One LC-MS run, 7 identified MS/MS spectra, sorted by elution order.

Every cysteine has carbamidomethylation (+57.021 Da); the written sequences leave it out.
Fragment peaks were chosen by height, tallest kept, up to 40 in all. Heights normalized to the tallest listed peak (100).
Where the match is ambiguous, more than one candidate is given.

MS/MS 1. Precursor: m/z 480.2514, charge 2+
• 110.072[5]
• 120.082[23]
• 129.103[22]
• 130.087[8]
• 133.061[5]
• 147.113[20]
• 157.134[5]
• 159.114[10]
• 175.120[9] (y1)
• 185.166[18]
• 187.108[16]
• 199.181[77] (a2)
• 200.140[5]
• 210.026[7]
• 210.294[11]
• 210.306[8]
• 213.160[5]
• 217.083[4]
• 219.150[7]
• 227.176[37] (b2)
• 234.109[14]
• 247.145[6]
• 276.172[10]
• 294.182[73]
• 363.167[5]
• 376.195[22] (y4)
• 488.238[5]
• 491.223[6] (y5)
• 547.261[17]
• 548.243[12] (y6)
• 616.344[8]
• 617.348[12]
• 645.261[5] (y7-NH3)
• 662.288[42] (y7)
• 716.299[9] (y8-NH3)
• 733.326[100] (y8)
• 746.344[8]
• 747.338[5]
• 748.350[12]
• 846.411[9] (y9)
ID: LLANGN[+0.9840]GGSR, probability 0.95
Bond coverage: 7 of 9

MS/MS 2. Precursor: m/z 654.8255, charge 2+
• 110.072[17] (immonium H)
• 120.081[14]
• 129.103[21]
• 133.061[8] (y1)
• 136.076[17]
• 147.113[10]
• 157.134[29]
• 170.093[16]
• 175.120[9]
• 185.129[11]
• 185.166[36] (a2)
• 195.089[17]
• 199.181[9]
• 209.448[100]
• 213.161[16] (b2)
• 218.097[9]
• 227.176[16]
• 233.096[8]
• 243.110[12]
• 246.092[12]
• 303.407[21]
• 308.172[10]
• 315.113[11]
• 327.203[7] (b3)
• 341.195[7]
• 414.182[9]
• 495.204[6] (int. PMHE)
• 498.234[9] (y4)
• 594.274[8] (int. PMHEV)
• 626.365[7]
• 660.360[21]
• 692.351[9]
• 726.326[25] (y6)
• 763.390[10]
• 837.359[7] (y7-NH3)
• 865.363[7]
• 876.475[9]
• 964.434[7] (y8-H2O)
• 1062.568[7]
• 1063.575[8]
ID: LVNQQPMHEVN, probability 0.99
Bond coverage: 5 of 10
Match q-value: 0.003

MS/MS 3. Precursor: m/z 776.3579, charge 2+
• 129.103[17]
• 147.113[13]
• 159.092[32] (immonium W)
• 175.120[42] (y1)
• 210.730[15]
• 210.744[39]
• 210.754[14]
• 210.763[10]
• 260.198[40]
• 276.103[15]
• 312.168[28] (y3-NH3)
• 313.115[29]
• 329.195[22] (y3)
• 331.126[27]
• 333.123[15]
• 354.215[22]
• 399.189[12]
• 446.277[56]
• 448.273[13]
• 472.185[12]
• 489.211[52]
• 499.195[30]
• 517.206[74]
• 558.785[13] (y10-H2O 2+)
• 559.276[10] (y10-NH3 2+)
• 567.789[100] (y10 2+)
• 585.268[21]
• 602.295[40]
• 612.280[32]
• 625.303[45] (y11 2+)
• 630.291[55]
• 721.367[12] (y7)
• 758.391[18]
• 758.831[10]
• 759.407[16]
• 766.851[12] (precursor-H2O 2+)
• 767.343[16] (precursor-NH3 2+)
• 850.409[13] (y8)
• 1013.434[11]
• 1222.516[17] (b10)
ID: WDDQRESGTFPGR as its M+1 isotope, probability 0.99
Bond coverage: 6 of 12
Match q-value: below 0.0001

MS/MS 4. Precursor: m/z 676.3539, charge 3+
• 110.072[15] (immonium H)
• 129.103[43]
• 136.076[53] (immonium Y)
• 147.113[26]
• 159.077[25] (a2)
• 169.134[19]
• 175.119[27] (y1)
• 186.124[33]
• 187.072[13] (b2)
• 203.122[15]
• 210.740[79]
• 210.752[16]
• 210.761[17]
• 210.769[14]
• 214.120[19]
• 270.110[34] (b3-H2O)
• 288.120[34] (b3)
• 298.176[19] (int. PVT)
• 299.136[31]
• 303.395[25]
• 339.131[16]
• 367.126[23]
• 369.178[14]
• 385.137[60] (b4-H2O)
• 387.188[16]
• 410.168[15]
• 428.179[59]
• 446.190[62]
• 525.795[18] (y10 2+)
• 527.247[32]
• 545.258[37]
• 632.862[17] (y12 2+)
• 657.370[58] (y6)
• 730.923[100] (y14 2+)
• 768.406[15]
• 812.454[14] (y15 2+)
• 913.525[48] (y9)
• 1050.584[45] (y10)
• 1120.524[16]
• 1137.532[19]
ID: EGTDYPVTIHGAKPGQTVR as its M+1 isotope, probability 0.99
Bond coverage: 9 of 18
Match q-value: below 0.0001

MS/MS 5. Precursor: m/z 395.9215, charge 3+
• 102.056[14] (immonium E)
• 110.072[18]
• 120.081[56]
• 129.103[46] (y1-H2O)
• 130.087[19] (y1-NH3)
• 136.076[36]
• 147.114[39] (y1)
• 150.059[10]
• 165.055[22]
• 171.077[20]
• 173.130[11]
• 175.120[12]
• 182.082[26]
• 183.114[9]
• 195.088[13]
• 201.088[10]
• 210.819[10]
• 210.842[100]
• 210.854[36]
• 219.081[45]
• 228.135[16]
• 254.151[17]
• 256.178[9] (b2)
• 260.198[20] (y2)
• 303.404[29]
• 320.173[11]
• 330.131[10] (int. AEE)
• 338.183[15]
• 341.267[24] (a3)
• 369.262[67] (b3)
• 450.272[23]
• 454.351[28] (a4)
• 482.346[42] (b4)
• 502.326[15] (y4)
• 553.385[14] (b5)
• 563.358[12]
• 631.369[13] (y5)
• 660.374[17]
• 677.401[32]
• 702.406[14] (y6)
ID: RVLLAEELIK as its M+2 isotope, probability 0.99
Bond coverage: 7 of 9
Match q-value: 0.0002

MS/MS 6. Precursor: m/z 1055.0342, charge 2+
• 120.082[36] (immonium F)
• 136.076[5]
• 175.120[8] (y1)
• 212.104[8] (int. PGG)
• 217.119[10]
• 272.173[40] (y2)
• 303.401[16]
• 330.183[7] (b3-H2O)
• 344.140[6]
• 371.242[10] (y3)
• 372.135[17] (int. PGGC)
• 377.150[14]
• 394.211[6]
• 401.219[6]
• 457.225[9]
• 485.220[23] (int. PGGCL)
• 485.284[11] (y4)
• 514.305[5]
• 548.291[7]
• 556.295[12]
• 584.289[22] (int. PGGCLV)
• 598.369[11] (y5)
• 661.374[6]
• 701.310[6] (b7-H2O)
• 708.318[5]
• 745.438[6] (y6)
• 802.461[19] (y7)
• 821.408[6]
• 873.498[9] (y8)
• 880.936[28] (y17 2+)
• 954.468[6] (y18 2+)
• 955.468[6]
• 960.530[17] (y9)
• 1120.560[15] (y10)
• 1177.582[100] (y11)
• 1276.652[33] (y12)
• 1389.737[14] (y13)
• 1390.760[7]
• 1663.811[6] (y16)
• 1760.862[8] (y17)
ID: LSFPGGCLVGCSAGFLNVPR as its M+1 isotope, probability 0.99
Bond coverage: 16 of 19
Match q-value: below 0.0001

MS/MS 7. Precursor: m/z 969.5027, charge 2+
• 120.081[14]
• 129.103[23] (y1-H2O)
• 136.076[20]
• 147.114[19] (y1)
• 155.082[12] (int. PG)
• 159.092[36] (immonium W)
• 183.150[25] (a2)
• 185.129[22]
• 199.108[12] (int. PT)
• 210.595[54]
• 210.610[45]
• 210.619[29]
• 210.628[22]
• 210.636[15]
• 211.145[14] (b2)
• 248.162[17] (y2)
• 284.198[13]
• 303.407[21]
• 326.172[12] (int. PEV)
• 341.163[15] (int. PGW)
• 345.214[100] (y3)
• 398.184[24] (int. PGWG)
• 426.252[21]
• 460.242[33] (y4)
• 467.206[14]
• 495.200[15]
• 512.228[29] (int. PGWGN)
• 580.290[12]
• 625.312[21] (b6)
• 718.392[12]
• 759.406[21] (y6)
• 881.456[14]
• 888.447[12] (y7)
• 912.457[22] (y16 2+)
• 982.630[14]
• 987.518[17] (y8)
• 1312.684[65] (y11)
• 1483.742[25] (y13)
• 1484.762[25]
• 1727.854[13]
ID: IPGWGNPEVVEWIDPTK as its M+1 isotope, probability 0.99
Bond coverage: 11 of 16
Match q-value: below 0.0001

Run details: The sample derives from Drosophila melanogaster. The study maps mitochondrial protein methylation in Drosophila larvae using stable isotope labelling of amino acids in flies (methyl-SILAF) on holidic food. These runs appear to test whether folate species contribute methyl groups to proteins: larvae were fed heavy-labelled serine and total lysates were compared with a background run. Digestion: trypsin. How were the ions fragmented? By HCD.